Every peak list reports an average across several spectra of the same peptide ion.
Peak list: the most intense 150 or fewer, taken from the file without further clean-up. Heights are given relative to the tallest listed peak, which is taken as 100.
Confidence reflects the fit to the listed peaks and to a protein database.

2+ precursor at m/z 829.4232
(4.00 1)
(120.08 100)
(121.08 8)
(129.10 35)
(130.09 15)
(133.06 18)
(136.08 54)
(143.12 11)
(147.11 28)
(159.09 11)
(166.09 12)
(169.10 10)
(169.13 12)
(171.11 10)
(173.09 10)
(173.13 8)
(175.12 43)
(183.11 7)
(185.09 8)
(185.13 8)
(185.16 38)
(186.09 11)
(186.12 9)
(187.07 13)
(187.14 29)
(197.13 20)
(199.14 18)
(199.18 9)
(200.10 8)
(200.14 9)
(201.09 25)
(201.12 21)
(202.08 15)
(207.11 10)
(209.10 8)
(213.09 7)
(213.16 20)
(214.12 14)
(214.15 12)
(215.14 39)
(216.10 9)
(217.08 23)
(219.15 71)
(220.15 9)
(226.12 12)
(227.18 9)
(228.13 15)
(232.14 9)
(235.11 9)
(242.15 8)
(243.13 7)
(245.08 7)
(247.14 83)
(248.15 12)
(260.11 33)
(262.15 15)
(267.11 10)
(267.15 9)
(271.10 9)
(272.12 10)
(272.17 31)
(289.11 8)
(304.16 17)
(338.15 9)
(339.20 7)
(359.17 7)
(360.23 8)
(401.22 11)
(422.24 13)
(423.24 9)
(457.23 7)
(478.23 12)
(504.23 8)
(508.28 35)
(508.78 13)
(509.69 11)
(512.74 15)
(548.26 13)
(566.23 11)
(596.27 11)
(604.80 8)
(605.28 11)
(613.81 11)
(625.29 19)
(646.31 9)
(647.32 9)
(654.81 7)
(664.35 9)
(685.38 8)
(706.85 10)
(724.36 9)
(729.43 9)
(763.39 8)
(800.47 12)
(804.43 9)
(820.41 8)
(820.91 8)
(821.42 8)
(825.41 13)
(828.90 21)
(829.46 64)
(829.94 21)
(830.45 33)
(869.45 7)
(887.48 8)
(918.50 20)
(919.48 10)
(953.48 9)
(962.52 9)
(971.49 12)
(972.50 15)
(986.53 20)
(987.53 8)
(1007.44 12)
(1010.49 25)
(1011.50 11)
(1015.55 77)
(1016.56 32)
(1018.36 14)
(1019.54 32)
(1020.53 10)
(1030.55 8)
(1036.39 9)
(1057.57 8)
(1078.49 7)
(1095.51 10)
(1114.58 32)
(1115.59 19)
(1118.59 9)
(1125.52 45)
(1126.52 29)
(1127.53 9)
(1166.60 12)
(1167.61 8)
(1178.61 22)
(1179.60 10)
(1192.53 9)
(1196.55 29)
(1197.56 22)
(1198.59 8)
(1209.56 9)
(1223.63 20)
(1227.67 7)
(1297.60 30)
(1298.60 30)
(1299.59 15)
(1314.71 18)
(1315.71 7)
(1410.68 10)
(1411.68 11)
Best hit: SEVN(+0.98)LGAGEAGSVTIPR
Reliability: strong, 90%
Alternatives: none
Mods: deamidation on N4
Molecular formula: C69H116N20O27
Backbone bonds with an ion: 9 of 16
From protein: D-alanyl-D-alanine carboxypeptidase DacC (dacC, P08506)
Residues: 308-324
Protein's organism: Escherichia coli
Order not shown by the fragments: S1-E2, V3-N4, G8-E9, G11-I15
Fragment matches: 175.12 (y1), 217.08 (b2), 272.17 (y2), 729.43 (y7), 800.47 (y8), 986.53 (y10), 987.53 (y10 isotope), 1057.57 (y11), 1114.58 (y12), 1115.59 (y12 isotope), 1227.67 (y13)

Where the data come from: Species sampled: Escherichia coli. Acquired with HCD fragmentation.